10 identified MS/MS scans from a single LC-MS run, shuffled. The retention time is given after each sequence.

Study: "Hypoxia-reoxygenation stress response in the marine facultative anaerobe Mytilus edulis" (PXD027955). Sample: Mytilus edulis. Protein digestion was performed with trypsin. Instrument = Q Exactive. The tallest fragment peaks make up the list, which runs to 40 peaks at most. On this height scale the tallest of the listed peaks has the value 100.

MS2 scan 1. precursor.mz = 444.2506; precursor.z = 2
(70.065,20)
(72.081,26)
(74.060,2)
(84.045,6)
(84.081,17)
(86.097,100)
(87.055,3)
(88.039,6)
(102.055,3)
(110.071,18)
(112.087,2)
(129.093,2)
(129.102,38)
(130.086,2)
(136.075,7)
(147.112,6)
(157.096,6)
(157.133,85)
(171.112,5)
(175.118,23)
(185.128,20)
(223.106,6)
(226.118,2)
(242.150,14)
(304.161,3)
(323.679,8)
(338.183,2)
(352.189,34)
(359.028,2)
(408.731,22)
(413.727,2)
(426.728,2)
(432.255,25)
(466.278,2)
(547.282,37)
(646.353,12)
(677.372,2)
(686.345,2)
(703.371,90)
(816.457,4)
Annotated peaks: y1 +R (175.118), y2 +E (304.161), y3 +K (432.255), y4 +D (547.282), y5 +V (646.353), y5^2 (323.679), y6 +G (703.371), y6^2 (352.189), y7 +L (816.457), y7^2 (408.731), b2 +AL (185.128), b3 +G (242.150), y6-NH3 (686.345), a2 (157.133), int GV-CO (129.102), int GV (157.096), int LG (171.112), immonium V (72.081), immonium E-H2O (84.045), immonium K-NH3 (84.081), immonium L/I (86.097), immonium D (88.039), immonium E (102.055), immonium R-NH3 (112.087)
Best match: ALGVDKER
Estimated confidence: high, 99%
Alternatives: none in contention
Eluted at 15.3 min

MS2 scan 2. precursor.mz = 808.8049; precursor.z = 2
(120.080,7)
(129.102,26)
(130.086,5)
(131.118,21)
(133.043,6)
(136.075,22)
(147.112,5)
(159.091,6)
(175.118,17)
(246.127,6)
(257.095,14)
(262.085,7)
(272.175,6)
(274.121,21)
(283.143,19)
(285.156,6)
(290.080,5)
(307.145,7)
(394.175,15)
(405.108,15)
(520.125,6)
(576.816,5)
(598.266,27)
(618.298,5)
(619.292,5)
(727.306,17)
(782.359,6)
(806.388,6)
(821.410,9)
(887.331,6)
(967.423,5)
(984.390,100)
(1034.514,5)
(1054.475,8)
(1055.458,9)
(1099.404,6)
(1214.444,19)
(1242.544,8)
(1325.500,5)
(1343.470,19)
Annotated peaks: y1 +K (147.112), y2 +C(cam) (307.145), y3 +S (394.175), y5 +GF (598.266), y6 +E (727.306), y7 +C(cam) (887.331), y8 +P (984.390), y9 +D (1099.404), y10 +D (1214.444), y11 +E (1343.470), b2 +LC(cam) (274.121), y1-H2O (129.102), y1-NH3 (130.086), a2 (246.127), int C(cam)E-CO (262.085), int C(cam)E (290.080), int C(cam)ED (405.108), immonium F (120.080), immonium C(cam) (133.043)
Best match: LC(cam)EDDPC(cam)EGFSC(cam)K
Estimated confidence: high, 99%
Alternatives: none in contention
Eluted at 62.7 min

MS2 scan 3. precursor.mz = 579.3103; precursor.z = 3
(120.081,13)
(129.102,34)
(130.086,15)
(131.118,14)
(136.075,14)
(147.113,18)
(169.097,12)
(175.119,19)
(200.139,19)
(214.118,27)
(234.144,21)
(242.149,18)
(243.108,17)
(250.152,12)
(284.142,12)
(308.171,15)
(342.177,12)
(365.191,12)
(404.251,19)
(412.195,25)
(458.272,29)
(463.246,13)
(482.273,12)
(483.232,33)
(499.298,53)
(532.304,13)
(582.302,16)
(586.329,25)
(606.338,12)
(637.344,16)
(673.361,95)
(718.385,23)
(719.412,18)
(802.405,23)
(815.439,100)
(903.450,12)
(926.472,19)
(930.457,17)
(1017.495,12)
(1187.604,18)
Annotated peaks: y1 +R (175.119), y4 +PIN (499.298), y4^2 (250.152), y5 +S (586.329), y6 +S (673.361), y7 +E (802.405), y8 +T (903.450), y9 +N (1017.495), y11 +GI (1187.604), b2 +LQ (242.149), b6 (606.338), b7 +I (719.412), y4-NH3 (482.273), int AVH (308.171), int AVHG (365.191)
Best match: LQAVHGINTESSPINR
Estimated confidence: high, 99%
Alternatives: none in contention
Eluted at 53.6 min

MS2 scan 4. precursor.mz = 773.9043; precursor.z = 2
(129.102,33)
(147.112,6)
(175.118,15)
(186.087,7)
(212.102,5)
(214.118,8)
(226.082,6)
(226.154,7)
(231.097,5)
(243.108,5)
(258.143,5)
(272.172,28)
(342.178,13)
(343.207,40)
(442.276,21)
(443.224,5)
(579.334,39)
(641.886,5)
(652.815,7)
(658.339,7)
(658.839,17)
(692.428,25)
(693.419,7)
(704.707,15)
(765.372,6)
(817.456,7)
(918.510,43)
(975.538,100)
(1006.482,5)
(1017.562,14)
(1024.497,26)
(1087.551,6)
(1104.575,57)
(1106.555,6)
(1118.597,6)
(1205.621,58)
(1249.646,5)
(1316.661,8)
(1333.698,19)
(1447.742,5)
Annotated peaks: y1 +R (175.118), y2 +P (272.172), y3 +A (343.207), y4 +V (442.276), y5 +H (579.334), y6 +L (692.428), y8 +PE (918.510), y9 +G (975.538), y10 +E (1104.575), y11 +T (1205.621), y12 +Q (1333.698), y13 +N (1447.742), b2 +VN (214.118), b3 +Q (342.178), b4 +T (443.224), y10-NH3 (1087.551), y12-NH3 (1316.661), y12-H2O^2 (658.339), y12-NH3^2 (658.839), int TE (231.097), int NQ (243.108)
Best match: VNQTEGPELHVAPR
Estimated confidence: high, 99%
Alternatives: none in contention
Eluted at 43.1 min

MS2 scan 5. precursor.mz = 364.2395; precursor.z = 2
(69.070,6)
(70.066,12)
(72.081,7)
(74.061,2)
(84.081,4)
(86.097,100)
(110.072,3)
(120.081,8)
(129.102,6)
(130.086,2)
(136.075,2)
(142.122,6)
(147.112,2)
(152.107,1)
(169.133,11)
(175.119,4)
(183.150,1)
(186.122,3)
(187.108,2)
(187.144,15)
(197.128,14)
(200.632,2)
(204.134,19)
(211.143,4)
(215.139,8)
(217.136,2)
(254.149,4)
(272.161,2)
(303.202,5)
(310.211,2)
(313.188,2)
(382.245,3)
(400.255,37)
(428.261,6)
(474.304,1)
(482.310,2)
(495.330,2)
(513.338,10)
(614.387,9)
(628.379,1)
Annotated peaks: y1 +K (147.112), y2 +G (204.134), y3 +V (303.202), y4 +P (400.255), y4^2 (200.632), y5 +L (513.338), y6 +T (614.387), b2 +IT (215.139), y1-H2O (129.102), y1-NH3 (130.086), y2-H2O (186.122), y2-NH3 (187.108), y4-H2O (382.245), b2-H2O (197.128), b3-H2O (310.211), a2 (187.144), int LP-CO (183.150), int LP (211.143), int PVG (254.149), immonium P (70.066), immonium V (72.081), immonium T (74.061), immonium K-NH3 (84.081), immonium L/I (86.097)
Best match: ITLPVGK
Estimated confidence: high, 99%
Alternatives: none in contention
Eluted at 53.1 min

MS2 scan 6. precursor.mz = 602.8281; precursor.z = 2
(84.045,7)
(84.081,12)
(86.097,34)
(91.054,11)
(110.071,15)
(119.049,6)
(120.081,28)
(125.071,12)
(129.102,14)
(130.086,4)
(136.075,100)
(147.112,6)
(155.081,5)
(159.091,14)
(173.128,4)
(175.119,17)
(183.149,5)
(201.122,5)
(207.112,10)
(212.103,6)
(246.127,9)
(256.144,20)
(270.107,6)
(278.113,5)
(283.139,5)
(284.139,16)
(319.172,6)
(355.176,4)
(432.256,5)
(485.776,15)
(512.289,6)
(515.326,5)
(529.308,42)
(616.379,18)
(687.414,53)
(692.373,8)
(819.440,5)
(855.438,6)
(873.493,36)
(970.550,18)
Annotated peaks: y1 +R (175.119), y4 +QVI (515.326), y5 +T (616.379), y6 +A (687.414), y7 +W (873.493), y8 +P (970.550), y8^2 (485.776), a2 (207.112), int PW-CO (256.144), int PW (284.139), int PWA (355.176), immonium Q-NH3 (84.045), immonium L/I (86.097), immonium F (120.081), immonium W (159.091)
Best match: FSPWATQVIR
Estimated confidence: high, 99%
Alternatives: none in contention
Eluted at 85.6 min

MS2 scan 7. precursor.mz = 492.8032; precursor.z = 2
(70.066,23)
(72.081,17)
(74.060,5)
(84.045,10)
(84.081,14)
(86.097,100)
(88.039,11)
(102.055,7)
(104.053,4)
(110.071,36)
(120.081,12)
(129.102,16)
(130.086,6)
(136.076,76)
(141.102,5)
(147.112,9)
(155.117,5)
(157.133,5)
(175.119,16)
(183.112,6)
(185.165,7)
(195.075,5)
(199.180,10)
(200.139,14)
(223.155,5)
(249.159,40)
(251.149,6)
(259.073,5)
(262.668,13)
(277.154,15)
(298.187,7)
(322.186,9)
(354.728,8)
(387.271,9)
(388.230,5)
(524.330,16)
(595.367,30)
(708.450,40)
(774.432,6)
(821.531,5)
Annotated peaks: y1 +R (175.119), y3 +LV (387.271), y4 +H (524.330), y4^2 (262.668), y5 +A (595.367), y5^2 (298.187), y6 +L (708.450), y6^2 (354.728), y7 +L (821.531), b2 +YL (277.154), a2 (249.159), int HL-CO (223.155), int HL (251.149), int LAH (322.186), immonium V (72.081), immonium L/I (86.097), immonium H (110.071), immonium Y (136.076)
Best match: YLLAHLVR
Estimated confidence: high, 99%
Alternatives: none in contention
Eluted at 62.2 min

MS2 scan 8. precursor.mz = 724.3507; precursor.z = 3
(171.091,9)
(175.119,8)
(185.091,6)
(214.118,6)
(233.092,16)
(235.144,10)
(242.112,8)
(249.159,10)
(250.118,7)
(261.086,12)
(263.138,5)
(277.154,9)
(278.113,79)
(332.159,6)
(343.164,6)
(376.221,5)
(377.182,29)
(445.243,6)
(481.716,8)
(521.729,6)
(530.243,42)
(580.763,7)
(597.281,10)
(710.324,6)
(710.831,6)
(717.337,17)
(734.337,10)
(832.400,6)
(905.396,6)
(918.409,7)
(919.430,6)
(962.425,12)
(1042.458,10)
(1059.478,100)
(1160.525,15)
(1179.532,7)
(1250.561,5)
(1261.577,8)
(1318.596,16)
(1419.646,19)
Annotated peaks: y1 +R (175.119), y4 +C(cam)YV (597.281), y5 +H (734.337), y7 +GN (905.396), y8 +G (962.425), y8^2 (481.716), y9 +P (1059.478), y9^2 (530.243), y10 +T (1160.525), y10^2 (580.763), y11 +T (1261.577), y12 +G (1318.596), y13 +T (1419.646), y13^2 (710.324), b2 +YN (278.113), b3 +V (377.182), y9-NH3 (1042.458), y9-NH3^2 (521.729), b2-NH3 (261.086), a2 (250.118), int NV (214.118), int YV-CO (235.144), int LY-CO (249.159), int YV (263.138), int LY (277.154), int VLY (376.221), y13^2 iso1 (710.831)
Best match: YNVLYVTGTTPGGNHC(cam)YVR
Estimated confidence: high, 99%
Alternatives: none in contention
Eluted at 72.7 min

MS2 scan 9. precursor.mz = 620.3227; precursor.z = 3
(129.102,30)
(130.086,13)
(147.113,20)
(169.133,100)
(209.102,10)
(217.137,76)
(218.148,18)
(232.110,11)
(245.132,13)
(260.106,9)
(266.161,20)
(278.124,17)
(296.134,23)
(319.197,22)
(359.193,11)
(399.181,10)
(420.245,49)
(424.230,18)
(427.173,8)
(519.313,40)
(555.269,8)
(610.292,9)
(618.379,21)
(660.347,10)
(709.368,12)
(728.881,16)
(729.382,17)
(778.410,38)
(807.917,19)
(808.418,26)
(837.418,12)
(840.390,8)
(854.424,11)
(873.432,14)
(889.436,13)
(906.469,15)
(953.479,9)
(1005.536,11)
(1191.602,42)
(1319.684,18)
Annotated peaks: y1 +K (147.113), y2 +A (218.148), y3 +T (319.197), y4 +T (420.245), y5 +V (519.313), y6 +V (618.379), y7 +C(cam) (778.410), y8 +Q (906.469), y9 +V (1005.536), y11 +GE (1191.602), y12 +K (1319.684), y12^2 (660.347), y13^2 +H (728.881), y15^2 +SA (807.917), y16^2 +M (873.432), b2 +IM (245.132), b8 (854.424), b9 +V (953.479), y1-H2O (129.102), y1-NH3 (130.086), y8-NH3 (889.436), a2 (217.137), int AH (209.102), int C(cam)V-CO (232.110), int C(cam)V (260.106), int HK (266.161), int SAH-H2O (278.124), int SAH (296.134), int SAHK (424.230), int MSAH (427.173), y13^2 iso1 (729.382), y15^2 iso1 (808.418)
Best match: IMSAHKGEVQC(cam)VVTTAK
Estimated confidence: high, 99%
Alternatives: none in contention
Eluted at 33.1 min

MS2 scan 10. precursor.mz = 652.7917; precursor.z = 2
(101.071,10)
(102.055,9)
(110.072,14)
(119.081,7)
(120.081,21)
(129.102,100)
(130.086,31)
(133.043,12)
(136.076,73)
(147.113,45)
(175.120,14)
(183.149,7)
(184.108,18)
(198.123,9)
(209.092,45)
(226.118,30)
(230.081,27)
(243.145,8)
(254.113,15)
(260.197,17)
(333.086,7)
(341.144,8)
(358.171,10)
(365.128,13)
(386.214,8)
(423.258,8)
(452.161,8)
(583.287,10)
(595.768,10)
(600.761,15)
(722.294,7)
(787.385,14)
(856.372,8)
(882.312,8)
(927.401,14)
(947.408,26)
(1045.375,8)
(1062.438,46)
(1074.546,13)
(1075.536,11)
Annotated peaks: y1 +K (147.113), y2 +I (260.197), y3 +Y (423.258), y4 +C(cam) (583.287), y6 +GF (787.385), y7 +C(cam) (947.408), y8 +D (1062.438), y9^2 +K (595.768), b2 +NK (243.145), b3 +D (358.171), b6 +C(cam)GF (722.294), b7 +C(cam) (882.312), b8 +Y (1045.375), y1-H2O (129.102), y1-NH3 (130.086), b2-NH3 (226.118), b3-NH3 (341.144), int DC(cam)G (333.086), int C(cam)GF (365.128), immonium F (120.081), immonium C(cam) (133.043), immonium Y (136.076)
Best match: NKDC(cam)GFC(cam)YIK
Estimated confidence: high, 99%
Alternatives: none in contention
Eluted at 46.0 min